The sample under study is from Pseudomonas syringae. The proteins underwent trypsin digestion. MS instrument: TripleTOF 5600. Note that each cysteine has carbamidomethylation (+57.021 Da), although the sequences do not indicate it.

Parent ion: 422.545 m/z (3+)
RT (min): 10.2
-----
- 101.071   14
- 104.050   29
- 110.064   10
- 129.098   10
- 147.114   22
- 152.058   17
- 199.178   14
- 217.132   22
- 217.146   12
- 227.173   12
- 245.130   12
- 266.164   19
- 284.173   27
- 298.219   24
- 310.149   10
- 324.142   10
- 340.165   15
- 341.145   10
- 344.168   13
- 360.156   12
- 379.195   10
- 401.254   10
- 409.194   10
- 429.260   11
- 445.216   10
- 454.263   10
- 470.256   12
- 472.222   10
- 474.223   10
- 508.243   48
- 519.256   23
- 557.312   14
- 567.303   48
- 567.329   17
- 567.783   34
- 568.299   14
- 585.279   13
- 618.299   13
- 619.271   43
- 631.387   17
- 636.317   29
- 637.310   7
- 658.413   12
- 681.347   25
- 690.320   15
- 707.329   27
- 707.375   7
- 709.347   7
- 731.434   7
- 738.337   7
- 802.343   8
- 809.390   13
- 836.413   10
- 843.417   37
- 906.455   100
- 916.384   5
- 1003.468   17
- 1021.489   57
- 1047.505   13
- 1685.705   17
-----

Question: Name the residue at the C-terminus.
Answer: Lysine, written K.

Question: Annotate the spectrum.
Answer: 101.071: Imm-Q, 147.114: y1, 245.130: b2, 284.173: y2, 341.145: internal DPQ, 360.156: b3, 445.216: y7-NH3++, 470.256: y3, 567.303: y4, 567.783: y9++, 585.279: b5, 681.347: y5, 809.390: y6, 906.455: y7, 1003.468: y8-H2O, 1021.489: y8

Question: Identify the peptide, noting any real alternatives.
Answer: MLDPQNPWHK - firm

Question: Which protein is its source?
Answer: Peptide ABC transporter substrate-binding protein (IV01_11735, A0A085VIN1), residues 119 to 128; the same sequence is also encoded elsewhere (other genes: 9).

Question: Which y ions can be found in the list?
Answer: y1, y2, y3, y4, y5, y6, y7, y8 and y9.

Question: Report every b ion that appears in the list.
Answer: b2, b3 and b5.